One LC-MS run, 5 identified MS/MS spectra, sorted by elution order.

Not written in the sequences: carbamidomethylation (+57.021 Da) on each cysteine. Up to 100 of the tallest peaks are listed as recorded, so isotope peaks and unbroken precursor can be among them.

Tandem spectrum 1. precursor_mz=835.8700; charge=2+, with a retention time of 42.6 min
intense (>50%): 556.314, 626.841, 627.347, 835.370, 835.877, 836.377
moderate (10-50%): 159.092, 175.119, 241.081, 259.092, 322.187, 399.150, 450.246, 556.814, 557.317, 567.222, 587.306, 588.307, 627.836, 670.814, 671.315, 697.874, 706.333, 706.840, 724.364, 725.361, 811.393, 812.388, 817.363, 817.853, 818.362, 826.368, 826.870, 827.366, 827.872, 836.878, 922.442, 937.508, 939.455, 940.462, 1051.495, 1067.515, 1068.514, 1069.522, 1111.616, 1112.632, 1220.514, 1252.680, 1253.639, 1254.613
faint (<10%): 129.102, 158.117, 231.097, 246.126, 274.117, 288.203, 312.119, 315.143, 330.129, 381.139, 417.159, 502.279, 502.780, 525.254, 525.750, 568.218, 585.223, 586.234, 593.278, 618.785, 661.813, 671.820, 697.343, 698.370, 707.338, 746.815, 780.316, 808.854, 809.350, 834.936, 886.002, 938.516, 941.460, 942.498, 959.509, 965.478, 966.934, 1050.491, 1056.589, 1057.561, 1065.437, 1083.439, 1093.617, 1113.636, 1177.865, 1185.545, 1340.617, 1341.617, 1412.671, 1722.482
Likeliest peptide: EEASWQQSHHQFR via the M+1 peak, probability 90%
Share of listed intensity explained: 63%; Bond coverage: 11 of 12; Protein match: Midasin (MDN1, Q9NU22)
Peak labels: 175.119: y1; 322.187: y2; 450.246: y3; 587.306: y4; 724.364: y5; 811.393: y6; 939.455: y7; 1067.515: y8; 1340.617: y10; 670.814: y10++; 706.333: y11++; 259.092: b2; 330.129: b3; 417.159: b4; 1083.439: b9; 1220.514: b10; 1050.491: y8-NH3; 525.254: y8-H2O++; 618.785: y9-NH3++; 661.813: y10-H2O++; 241.081: b2-H2O; 312.119: b3-H2O; 399.150: b4-H2O; 585.223: b5-H2O; 1065.437: b9-H2O; 231.097: a2; 826.368: precursor-H2O++; 826.870: precursor-NH3++; 835.370: precursor++; 246.126: internal SW-CO; 274.117: internal SW; 315.143: internal WQ; 159.092: imm. W; 588.307: y4 M+1; 671.315: y10++ M+1; 671.820: y10++ M+2; 706.840: y11++ M+1; 707.338: y11++ M+2; 725.361: y5 M+1; 827.366: precursor-NH3++ M+1; 827.872: precursor-NH3++ M+2; 835.877: precursor++ M+1; 836.377: precursor++ M+2; 836.878: precursor++ M+3; 940.462: y7 M+1; 941.460: y7 M+2; 1051.495: y8-NH3 M+1; 1068.514: y8 M+1; 1069.522: y8 M+2; 1341.617: y10 M+1

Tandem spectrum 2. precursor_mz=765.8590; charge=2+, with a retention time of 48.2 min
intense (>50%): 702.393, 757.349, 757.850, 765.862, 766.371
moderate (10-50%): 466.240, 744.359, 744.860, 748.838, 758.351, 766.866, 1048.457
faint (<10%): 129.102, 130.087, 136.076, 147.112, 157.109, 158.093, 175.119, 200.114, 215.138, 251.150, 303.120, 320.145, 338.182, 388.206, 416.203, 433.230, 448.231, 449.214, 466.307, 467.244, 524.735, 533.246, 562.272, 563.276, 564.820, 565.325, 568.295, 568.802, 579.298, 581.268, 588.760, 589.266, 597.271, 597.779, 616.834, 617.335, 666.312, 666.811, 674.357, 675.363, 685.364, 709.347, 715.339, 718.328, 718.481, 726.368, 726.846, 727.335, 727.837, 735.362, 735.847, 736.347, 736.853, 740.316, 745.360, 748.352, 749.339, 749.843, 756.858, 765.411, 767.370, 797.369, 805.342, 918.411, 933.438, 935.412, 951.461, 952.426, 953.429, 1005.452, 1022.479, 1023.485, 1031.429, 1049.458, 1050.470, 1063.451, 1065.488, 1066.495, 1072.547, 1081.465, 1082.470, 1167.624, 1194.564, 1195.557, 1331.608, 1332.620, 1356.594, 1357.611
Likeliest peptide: [+43.0058]-RHLEFSHDQYR, probability 99%
Precursor mass error: -5.8 ppm; Share of listed intensity explained: 69%; Bond coverage: 10 of 10; Protein match: N-acetylneuraminate-9-phosphate synthase (NANS, Q9NR45)
Peak labels: 175.119: y1; 338.182: y2; 466.240: y3; 581.268: y4; 718.328: y5; 952.426: y7; 1081.465: y8; 1194.564: y9; 1331.608: y10; 666.312: y10++; 200.114: b1; 579.298: b4; 726.368: b5; 1065.488: b8; 533.246: b8++; 597.271: b9++; 1356.594: b10; 157.109: y1-H2O; 158.093: y1-NH3; 448.231: y3-H2O; 449.214: y3-NH3; 935.412: y7-NH3; 1063.451: y8-H2O; 589.266: y9-NH3++; 320.145: b2-NH3; 433.230: b3-NH3; 562.272: b4-NH3; 709.347: b5-NH3; 933.438: b7-NH3; 1048.457: b8-NH3; 524.735: b8-NH3++; 588.760: b9-NH3++; 756.858: precursor-H2O++; 757.349: precursor-NH3++; 765.862: precursor++; 251.150: internal HL; 136.076: imm. Y; 467.244: y3 M+1; 563.276: b4-NH3 M+1; 666.811: y10++ M+1; 757.850: precursor-NH3++ M+1; 758.351: precursor-NH3++ M+2; 766.371: precursor++ M+1; 766.866: precursor++ M+2; 767.370: precursor++ M+3; 953.429: y7 M+1; 1049.458: b8-NH3 M+1; 1050.470: b8-NH3 M+2; 1066.495: b8 M+1; 1082.470: y8 M+1; 1332.620: y10 M+1

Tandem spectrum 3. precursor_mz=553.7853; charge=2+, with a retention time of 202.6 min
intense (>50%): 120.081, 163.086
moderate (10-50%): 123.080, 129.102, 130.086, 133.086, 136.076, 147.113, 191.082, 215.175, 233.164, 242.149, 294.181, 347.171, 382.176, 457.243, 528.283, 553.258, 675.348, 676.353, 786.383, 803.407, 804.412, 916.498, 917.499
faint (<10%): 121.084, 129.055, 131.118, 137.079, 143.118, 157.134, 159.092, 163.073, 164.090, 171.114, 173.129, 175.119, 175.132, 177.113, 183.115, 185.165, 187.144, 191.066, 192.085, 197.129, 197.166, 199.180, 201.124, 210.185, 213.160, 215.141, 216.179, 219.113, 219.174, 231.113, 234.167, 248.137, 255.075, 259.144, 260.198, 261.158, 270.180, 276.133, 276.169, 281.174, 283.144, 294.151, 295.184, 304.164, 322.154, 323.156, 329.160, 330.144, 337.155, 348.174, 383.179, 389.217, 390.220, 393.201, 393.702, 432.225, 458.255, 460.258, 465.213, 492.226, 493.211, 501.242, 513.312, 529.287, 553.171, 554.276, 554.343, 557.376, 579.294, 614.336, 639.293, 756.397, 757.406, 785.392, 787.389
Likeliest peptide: [+43.0058]-FLQFAYFK, probability 99%
Precursor mass error: -3.3 ppm; Share of listed intensity explained: 66%; Bond coverage: 7 of 7; Protein match: Cartilage-associated protein (CRTAP, O75718)
Peak labels: 147.113: y1; 294.181: y2; 457.243: y3; 528.283: y4; 675.348: y5; 803.407: y6; 916.498: y7; 191.082: b1; 304.164: b2; 432.225: b3; 579.294: b4; 129.102: y1-H2O; 130.086: y1-NH3; 786.383: y6-NH3; 163.086: a1; 276.169: a2; 219.113: internal FA; 242.149: internal LQ; 276.133: internal QF; 347.171: internal QFA; 382.176: internal FAY; 389.217: internal LQF; 460.258: internal LQFA; 120.081: imm. F; 136.076: imm. Y; 121.084: imm. F M+1; 137.079: imm. Y M+1; 164.090: a1 M+1; 192.085: b1 M+1; 295.184: y2 M+1; 348.174: internal QFA M+1; 383.179: internal FAY M+1; 390.220: internal LQF M+1; 529.287: y4 M+1; 676.353: y5 M+1; 787.389: y6-NH3 M+1; 804.412: y6 M+1; 917.499: y7 M+1

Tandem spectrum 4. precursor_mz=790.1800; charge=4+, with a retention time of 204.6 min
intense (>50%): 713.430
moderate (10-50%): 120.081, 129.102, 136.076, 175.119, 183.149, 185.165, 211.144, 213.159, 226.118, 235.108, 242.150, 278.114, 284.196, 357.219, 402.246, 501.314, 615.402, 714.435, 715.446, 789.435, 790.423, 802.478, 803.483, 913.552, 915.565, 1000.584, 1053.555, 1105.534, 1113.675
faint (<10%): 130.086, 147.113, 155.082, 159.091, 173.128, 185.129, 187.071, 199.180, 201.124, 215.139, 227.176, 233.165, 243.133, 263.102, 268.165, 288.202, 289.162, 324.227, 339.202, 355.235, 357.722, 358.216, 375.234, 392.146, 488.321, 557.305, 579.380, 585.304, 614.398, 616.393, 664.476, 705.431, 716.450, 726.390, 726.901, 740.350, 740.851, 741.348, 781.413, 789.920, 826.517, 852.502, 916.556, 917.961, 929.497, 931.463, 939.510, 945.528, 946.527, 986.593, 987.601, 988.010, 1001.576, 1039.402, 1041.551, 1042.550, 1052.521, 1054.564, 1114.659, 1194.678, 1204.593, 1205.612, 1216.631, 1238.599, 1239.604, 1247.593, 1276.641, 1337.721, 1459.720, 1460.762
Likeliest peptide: [+43.0058]-LVAAPLFELYDNAPGYGPIISSLPQLLSR, probability 90%
Precursor mass error: +1.6 ppm; Share of listed intensity explained: 38%; Bond coverage: 10 of 28; Protein match: Cleavage and polyadenylation specificity factor subunit 5 (NUDT21, O43809)
Peak labels: 175.119: y1; 375.234: y3; 488.321: y4; 713.430: y6; 357.219: y6++; 826.517: y7; 913.552: y8; 1000.584: y9; 1113.675: y10; 726.390: y27++++; 1460.762: b13; 358.216: y3-NH3; 129.102: a1; 226.118: internal APG; 242.150: internal VAA; 268.165: internal GPI; 278.114: internal GYG; 324.227: internal PII; 339.202: internal LPQ; 355.235: internal QLL; 585.304: internal PGYGPI; 120.081: imm. F; 136.076: imm. Y; 357.722: y6++ M+1; 714.435: y6 M+1

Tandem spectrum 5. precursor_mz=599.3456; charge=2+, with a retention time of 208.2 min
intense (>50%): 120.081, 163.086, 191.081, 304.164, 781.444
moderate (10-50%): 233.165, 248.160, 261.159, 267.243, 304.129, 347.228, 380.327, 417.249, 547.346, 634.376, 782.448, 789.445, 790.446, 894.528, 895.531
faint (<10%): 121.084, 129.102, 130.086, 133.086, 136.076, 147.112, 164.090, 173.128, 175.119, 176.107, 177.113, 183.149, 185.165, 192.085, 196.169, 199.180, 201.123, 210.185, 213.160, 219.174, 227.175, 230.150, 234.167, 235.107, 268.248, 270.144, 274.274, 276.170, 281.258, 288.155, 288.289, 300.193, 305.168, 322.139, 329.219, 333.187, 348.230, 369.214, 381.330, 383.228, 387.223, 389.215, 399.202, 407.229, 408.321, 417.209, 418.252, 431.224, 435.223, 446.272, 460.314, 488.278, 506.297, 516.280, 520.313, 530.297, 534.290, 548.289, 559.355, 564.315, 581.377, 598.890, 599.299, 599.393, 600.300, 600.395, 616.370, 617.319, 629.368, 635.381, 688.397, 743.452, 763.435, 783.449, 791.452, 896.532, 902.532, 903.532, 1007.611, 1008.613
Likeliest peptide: [+43.0058]-FLLFSSLVTK, probability 99%
Precursor mass error: -3.2 ppm; Share of listed intensity explained: 73%; Bond coverage: 9 of 9
Peak labels: 147.112: y1; 248.160: y2; 347.228: y3; 460.314: y4; 547.346: y5; 634.376: y6; 781.444: y7; 894.528: y8; 1007.611: y9; 191.081: b1; 304.164: b2; 417.249: b3; 564.315: b4; 129.102: y1-H2O; 130.086: y1-NH3; 230.150: y2-H2O; 329.219: y3-H2O; 616.370: y6-H2O; 763.435: y7-H2O; 163.086: a1; 276.170: a2; 173.128: internal SL-CO; 185.165: internal LV-CO; 199.180: internal LL-CO; 201.123: internal SL; 213.160: internal LV; 227.175: internal LL; 233.165: internal LF-CO; 235.107: internal FS; 261.159: internal LF; 270.144: internal SSL-H2O; 288.155: internal SSL; 300.193: internal SLV; 304.129: internal FSS-H2O; 322.139: internal FSS; 387.223: internal SSLV; 435.223: internal LFSS; 120.081: imm. F; 121.084: imm. F M+1; 164.090: a1 M+1; 192.085: b1 M+1; 234.167: internal LF-CO M+1; 305.168: b2 M+1; 348.230: y3 M+1; 418.252: b3 M+1; 635.381: y6 M+1; 782.448: y7 M+1; 783.449: y7 M+2; 895.531: y8 M+1; 896.532: y8 M+2; 1008.613: y9 M+1

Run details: Organism: Homo sapiens. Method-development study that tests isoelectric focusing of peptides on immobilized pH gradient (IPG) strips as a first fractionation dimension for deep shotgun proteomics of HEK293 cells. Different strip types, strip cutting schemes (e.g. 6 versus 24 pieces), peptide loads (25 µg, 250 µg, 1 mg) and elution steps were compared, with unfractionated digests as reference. Conditions of this sample: run type: fraction series; strain: HEK293; material: cells; dose: 250 µg peptide; fraction: 05. The protease here was trypsin. The data were collected using HCD fragmentation.